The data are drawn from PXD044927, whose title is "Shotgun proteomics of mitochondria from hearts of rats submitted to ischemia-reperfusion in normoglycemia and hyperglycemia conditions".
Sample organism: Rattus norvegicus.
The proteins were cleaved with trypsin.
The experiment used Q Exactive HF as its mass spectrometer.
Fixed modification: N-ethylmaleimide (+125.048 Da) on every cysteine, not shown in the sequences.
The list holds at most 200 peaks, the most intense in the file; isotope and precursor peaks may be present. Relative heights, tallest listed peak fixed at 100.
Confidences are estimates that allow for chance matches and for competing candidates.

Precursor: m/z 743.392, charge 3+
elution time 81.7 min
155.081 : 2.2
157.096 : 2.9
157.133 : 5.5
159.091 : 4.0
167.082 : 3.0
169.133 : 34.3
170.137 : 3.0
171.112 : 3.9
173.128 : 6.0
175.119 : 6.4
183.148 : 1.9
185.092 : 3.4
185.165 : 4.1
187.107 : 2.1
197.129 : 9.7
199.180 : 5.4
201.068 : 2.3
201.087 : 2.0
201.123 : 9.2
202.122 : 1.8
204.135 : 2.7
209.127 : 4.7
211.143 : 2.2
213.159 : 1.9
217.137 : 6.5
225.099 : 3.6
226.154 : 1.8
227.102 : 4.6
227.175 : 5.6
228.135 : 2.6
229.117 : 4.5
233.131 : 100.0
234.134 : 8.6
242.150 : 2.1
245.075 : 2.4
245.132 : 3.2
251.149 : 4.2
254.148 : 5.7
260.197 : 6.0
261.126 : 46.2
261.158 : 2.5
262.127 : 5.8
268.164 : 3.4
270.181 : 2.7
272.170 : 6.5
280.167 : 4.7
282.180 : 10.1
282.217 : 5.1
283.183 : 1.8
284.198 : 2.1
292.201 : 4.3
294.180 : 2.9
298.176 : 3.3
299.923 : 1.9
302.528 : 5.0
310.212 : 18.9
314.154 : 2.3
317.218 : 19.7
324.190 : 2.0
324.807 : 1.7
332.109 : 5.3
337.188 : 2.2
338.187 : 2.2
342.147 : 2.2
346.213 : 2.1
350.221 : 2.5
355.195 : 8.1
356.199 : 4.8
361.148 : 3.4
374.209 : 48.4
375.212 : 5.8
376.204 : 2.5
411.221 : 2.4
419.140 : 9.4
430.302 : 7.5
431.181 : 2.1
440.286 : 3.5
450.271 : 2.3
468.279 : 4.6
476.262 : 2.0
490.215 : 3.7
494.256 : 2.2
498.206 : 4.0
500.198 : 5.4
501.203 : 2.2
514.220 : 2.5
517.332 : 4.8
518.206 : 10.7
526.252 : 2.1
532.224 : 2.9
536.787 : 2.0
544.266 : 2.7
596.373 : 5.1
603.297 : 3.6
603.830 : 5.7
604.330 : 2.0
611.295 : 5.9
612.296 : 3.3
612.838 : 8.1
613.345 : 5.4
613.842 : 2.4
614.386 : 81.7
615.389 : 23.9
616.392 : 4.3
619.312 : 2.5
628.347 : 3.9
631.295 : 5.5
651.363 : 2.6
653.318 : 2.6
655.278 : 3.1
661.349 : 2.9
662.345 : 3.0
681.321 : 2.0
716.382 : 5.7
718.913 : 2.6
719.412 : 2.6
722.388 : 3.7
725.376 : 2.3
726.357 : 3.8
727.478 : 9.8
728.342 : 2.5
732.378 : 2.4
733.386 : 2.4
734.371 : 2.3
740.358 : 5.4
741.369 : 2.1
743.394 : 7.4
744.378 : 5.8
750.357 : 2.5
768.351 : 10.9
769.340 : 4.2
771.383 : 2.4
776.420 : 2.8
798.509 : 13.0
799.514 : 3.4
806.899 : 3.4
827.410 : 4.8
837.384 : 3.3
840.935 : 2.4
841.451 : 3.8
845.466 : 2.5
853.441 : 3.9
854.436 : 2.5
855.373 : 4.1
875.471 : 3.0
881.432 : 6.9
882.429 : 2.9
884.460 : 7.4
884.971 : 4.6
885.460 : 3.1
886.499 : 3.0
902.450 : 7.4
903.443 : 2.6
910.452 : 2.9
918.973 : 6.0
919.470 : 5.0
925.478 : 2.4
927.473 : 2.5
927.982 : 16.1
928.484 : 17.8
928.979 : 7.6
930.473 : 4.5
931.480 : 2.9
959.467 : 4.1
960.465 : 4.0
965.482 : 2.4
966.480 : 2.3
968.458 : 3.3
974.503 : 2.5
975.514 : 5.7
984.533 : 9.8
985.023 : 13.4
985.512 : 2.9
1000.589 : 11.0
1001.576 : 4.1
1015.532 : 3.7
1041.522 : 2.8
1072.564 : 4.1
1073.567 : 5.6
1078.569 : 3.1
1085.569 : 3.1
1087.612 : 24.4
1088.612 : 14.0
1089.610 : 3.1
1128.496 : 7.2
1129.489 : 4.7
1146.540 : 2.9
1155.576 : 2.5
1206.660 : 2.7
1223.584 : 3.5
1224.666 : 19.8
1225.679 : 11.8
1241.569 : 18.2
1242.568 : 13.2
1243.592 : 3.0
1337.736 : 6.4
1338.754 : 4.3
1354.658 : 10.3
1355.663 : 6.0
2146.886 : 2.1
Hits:
#1 M[Oxidation]LISSEDVLHSW[Oxidation]AIPSLGLK (0.90)
Modified residues: oxidation on M1 and oxidation on W12; Calculated mass: 2227.1559 Da; Matched intensity: 60%; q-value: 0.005; Protein match: Cytochrome c oxidase subunit 2 (Mt-co2, Q5UAJ6); Protein positions: 152-171; Species: Rattus norvegicus; Neutral mass: 2227.154 Da; Order not shown by the fragments: M1-L2, S5-E6, V8-L9
Assignments: a(2) = 233.131 | y(6) = 614.386 | b(3) = 374.209 | b(2) = 261.126 | y(10) = 1087.612 | y(6) isotope = 615.389 | y(11) = 1224.666 | y(3) = 317.218 | b(3)-CH4SO = 310.212 | y(17)++ isotope = 928.484 | y(17)++ = 927.982 | y(10) isotope = 1088.612 | y(8) = 798.509 | y(11) isotope = 1225.679 | y(9) = 1000.589 | int(AIP) = 282.180 | y(18)++ = 984.533 | y(7) = 727.478 | b(2)-CH4SO = 197.129 | int(SSED) = 419.140 | int(IS) = 201.123 | a(2) isotope = 234.134 | int(PSLG) = 355.195 | y(11)++ = 612.838 | y(17)++ 2nd isotope = 928.979 | y(4) = 430.302 | y(16)++ = 884.460 | parent+++ = 743.394 | y(2) = 260.197 | y(17)-H2O++ = 918.973 | int(IS-CO) = 173.128 | b(2) isotope = 262.127 | b(3) isotope = 375.212 | y(18)-H2O++ = 975.514 | y(11)-H2O++ = 603.830 | int(LI) = 227.175 | int(LI-CO) = 199.180 | y(11)++ isotope = 613.345 | int(SED) = 332.109 | y(6)-H2O = 596.373 | y(17)-H2O++ isotope = 919.470 | b(8)-CH4SO = 827.410 | y(5) = 517.332 | int(IPS-H2O) = 280.167 | int(PSLGL) = 468.279 | y(6) 2nd isotope = 616.392 | int(LH) = 251.149 | int(VL-CO) = 185.165 | int(HSW[Oxidation]A) = 498.206 | Imm-W = 159.091 | int(LG) = 171.112 | int(HS) = 225.099 | int(SW[Oxidation]A) = 361.148 | y(8) isotope = 799.514 | int(PS) = 185.092 | int(IPS) = 298.176 | y(10) 2nd isotope = 1089.610 | int(PS-H2O) = 167.082 | y(16)-H2O++ = 875.471 | int(PS-CO) = 157.096 | b(19)++ = 1041.522 | y(14)++ = 776.420 | y(11)-H2O = 1206.660 | y(13)++ = 718.913 | y(13)++ isotope = 719.412 | int(VLH) = 350.221 | b(7)-CH4SO = 728.342 | int(ED) = 245.075 | y(11)++ 2nd isotope = 613.842 | int(IP) = 211.143 | int(LGL) = 284.198 | a(3) = 346.213 | y(11)-H2O++ isotope = 604.330 | int(VL) = 213.159 | int(IP-CO) = 183.148 | int(AIP) isotope = 283.183